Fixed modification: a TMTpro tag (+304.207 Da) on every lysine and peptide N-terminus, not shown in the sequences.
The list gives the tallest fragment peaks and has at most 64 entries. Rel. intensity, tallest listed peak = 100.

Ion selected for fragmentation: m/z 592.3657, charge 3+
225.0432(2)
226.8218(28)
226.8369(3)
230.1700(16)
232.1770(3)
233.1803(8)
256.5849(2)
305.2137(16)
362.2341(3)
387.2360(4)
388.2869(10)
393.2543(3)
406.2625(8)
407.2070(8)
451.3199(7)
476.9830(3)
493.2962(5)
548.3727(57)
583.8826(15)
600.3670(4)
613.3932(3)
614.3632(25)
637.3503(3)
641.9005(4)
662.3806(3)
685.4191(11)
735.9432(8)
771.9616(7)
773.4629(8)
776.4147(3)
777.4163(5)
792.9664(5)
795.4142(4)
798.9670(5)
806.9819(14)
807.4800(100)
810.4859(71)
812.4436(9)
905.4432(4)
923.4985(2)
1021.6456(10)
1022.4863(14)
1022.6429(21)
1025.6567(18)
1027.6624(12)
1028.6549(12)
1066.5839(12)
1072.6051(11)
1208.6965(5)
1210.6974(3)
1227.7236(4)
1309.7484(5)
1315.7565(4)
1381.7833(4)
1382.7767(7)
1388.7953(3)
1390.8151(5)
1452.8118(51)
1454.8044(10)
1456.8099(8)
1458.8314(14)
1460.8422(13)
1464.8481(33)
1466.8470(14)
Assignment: TSGSTGKPK (confident)
Calculated mass: 1774.0770 Da | Mass error: -1.0 ppm | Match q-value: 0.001 | Organism: Bdellovibrio bacteriovorus | Order not shown by the fragments: T5-G6
Annotation: 451.32 y1 | 548.37 y2 | 613.39 y6++ | 641.90 y7++ | 685.42 y8++ | 406.26 b1 | 493.30 b2 | 637.35 b4 | 795.41 b6 | 1227.72 b7 | 614.36 b7++ | 1210.70 b7-NH3 | 305.21 cleaved tag

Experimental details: Cleaved with trypsin. Note that the instrument was Orbitrap Fusion Lumos.